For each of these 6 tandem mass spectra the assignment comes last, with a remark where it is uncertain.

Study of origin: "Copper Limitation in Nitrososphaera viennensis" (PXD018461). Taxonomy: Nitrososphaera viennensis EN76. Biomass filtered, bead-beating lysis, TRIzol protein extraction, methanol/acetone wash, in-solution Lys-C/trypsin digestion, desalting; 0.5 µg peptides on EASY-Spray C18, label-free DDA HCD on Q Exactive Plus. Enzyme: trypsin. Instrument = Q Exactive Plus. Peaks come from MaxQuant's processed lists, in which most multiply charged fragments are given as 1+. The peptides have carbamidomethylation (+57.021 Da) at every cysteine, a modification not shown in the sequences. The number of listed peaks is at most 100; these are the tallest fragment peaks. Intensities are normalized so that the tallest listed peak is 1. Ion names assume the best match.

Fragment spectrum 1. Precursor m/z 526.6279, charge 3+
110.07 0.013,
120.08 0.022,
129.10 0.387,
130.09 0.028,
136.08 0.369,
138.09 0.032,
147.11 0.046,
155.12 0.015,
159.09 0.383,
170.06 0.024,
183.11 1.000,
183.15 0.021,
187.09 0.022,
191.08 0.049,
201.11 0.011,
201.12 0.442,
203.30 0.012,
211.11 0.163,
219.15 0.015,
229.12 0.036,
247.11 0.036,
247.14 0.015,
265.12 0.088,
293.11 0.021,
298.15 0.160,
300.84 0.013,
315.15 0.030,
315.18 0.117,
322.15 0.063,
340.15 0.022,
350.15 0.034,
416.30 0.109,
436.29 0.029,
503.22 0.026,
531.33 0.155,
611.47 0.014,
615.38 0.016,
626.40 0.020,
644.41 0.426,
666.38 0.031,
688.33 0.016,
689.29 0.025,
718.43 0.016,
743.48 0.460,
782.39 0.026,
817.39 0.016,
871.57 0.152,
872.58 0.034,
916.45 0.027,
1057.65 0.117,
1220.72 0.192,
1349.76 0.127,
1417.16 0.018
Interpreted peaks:
- 147.11: y1 +K
- 416.30: y3 +RI
- 531.33: y4 +D
- 644.41: y5 +L
- 743.48: y6 +V
- 871.57: y7 +K
- 436.29: y7^2
- 1057.65: y8 +W
- 1220.72: y9 +Y
- 1349.76: y10 +E
- 229.12: b2 +EV
- 129.10: y1-H2O
- 130.09: y1-NH3
- 626.40: y5-H2O
- 666.38: y10-H2O^2
- 211.11: b2-H2O
- 340.15: b3-H2O
- 503.22: b4-H2O
- 689.29: b5-H2O
- 817.39: b6-H2O
- 916.45: b7-H2O
- 201.12: a2
- 265.12: int EY-CO
- 293.11: int EY
- 315.18: int WK
- 322.15: int YW-CO
- 350.15: int YW
- 136.08: Y immonium
- 159.09: W immonium
Top hit: EVEYWKVLDRIK, almost certain
Error: +0.3 ppm; Backbone bonds with an ion: 9 of 11; Residues the ladder does not order: E1-V2, R10-I11

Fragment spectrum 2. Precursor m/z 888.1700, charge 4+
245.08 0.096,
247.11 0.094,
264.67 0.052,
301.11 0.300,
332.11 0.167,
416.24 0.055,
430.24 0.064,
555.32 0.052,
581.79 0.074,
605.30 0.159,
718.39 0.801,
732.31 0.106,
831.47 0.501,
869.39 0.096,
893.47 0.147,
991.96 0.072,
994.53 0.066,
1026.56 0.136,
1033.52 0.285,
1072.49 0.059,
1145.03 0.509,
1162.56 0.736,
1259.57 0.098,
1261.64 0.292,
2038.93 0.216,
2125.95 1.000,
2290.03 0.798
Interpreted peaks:
- 732.31: y6
- 869.39: y7 +H
- 2038.93: y17
- 2125.95: y18 +S
- 1145.03: y19^2 +Y
- 605.30: b5
- 718.39: b6 +L
- 831.47: b7 +L
- 416.24: b7^2
- 1033.52: b9 +SD
- 1162.56: b10 +E
- 581.79: b10^2
- 1261.64: b11 +V
- 245.08: int DE
- 332.11: int SDE
Top hit: DRGLYLLSDEVYSGYSFRPFESVHSYGYDK, highly likely
Error: -0.4 ppm; Backbone bonds with an ion: 10 of 29; Residues the ladder does not order: D1-Y5, S8-D9, G14-V23, S25-K30

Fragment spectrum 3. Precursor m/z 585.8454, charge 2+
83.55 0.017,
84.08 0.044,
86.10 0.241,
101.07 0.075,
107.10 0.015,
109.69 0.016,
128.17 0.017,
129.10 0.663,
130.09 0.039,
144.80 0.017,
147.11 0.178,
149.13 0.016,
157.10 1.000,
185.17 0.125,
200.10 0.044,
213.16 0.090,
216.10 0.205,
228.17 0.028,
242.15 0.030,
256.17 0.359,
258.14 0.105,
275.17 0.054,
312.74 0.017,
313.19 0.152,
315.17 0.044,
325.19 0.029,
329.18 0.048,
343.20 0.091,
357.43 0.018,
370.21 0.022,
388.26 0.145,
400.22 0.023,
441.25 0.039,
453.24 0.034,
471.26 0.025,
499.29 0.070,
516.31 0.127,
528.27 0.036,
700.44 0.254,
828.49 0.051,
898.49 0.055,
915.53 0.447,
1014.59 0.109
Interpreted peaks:
- 147.11: y1 +K
- 275.17: y2 +Q
- 388.26: y3 +L
- 915.53: y7
- 256.17: b3 +ALA
- 129.10: y1-H2O
- 130.09: y1-NH3
- 258.14: y2-NH3
- 898.49: y7-NH3
- 228.17: a3
- 84.08: K-NH3 immonium
- 86.10: L/I immonium
- 101.07: Q immonium
Top hit: ALAELERLQK, highly likely
Error: -0.5 ppm; Backbone bonds with an ion: 4 of 9; Residues the ladder does not order: A1-A3, E4-R7

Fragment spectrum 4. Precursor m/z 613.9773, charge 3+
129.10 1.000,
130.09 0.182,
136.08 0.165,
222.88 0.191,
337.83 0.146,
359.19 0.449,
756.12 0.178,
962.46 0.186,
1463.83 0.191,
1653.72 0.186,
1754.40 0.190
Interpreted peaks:
- 359.19: y3 +PDK
- 129.10: y1-H2O
- 130.09: y1-NH3
- 136.08: Y immonium
Top hit: KGFYFVAPDRHYPDK, about even

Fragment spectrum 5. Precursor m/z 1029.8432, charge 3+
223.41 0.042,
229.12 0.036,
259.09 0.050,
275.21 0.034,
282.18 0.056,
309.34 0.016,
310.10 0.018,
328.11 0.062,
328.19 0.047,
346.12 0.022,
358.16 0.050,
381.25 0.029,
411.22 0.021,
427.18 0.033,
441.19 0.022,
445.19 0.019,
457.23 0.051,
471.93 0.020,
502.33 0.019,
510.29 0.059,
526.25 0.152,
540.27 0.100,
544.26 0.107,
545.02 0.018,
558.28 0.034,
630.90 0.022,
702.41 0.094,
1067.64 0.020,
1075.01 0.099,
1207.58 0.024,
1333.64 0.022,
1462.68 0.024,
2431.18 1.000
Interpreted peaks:
- 275.21: y2 +KK
- 502.33: y4 +QV
- 702.41: y6 +AE
- 1333.64: y11
- 1462.68: y12 +E
- 2431.18: y22
- 328.19: b3 +VVE
- 457.23: b4 +E
- 544.26: b5 +S
- 1207.58: y22-NH3^2
- 526.25: b5-H2O
- 229.12: int VE
- 259.09: int EE
- 328.11: int EES-H2O
- 346.12: int EES
- 358.16: int VEE
- 445.19: int VEES
Top hit: VVEESIPSVGSDDVIVECNKNDAEQVKK, highly likely
Error: -0.0 ppm; Backbone bonds with an ion: 9 of 27; Residues the ladder does not order: V1-E3, P7-V16, C18-D22, A23-E24, Q25-V26

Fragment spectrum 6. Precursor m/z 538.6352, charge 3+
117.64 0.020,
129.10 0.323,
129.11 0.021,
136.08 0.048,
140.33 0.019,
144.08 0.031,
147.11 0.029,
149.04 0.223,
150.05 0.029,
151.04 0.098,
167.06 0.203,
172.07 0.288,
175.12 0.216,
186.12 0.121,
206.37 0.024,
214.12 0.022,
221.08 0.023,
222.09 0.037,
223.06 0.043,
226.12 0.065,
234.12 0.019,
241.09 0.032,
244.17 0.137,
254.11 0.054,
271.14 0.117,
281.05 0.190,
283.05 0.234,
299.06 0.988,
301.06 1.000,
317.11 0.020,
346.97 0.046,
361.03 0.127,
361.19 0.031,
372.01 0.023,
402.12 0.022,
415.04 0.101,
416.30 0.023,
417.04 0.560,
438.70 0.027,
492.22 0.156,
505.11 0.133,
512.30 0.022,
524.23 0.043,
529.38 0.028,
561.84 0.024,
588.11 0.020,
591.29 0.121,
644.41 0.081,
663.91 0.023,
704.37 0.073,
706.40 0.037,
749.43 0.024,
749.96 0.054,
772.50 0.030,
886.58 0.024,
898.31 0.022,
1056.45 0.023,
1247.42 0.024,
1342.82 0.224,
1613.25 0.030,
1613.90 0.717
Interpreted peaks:
- 175.12: y1 +R
- 361.19: y3 +GE
- 492.22: y4 +M
- 591.29: y5 +V
- 704.37: y6 +L
- 512.30: b9^2
- 561.84: b10^2 +V
- 1613.90: prec
Top hit: RDRLLANALVMGER, highly likely
Error: +0.4 ppm; Backbone bonds with an ion: 5 of 13; Residues the ladder does not order: R1-A8, G12-E13